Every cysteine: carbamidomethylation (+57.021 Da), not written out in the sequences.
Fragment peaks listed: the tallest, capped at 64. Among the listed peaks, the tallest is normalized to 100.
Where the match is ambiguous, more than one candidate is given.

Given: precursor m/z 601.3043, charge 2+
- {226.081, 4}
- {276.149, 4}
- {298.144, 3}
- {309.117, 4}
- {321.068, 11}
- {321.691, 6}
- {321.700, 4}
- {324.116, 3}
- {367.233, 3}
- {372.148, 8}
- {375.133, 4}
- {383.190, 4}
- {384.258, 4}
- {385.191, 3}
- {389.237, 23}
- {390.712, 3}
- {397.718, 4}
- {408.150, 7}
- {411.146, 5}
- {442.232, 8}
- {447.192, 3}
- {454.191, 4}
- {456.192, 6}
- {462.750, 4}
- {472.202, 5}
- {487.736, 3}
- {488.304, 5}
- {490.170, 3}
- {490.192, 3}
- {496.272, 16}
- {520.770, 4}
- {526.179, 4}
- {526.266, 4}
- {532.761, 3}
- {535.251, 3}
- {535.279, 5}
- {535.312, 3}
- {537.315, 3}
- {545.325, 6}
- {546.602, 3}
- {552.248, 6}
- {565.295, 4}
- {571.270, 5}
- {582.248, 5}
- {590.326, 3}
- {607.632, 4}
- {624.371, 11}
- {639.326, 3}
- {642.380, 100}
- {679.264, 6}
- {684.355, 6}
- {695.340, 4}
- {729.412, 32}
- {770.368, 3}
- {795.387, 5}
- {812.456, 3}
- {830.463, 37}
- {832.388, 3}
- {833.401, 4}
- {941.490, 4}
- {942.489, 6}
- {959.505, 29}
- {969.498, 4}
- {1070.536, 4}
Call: NQETSPGVLEK [99%]
Mods: none; Molecular formula: C50H84N14O20; Intensity explained: 62%; Bonds covered: 8 of 10; Measured neutral mass: 1200.594 Da
Ions assigned:
276.15	y2
389.24	y3
488.30	y4
545.33	y5
642.38	y6
321.69	y6++
729.41	y7
830.46	y8
959.51	y9
372.15	b3
624.37	y6-H2O
812.46	y8-H2O
941.49	y9-H2O
942.49	y9-NH3
1070.54	y10-NH3
535.28	y10-H2O++
226.08	b2-NH3
367.23	PGVL internal
496.27	PGVLE internal

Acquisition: Digest: trypsin. Mass spectrometer used: timsTOF Pro.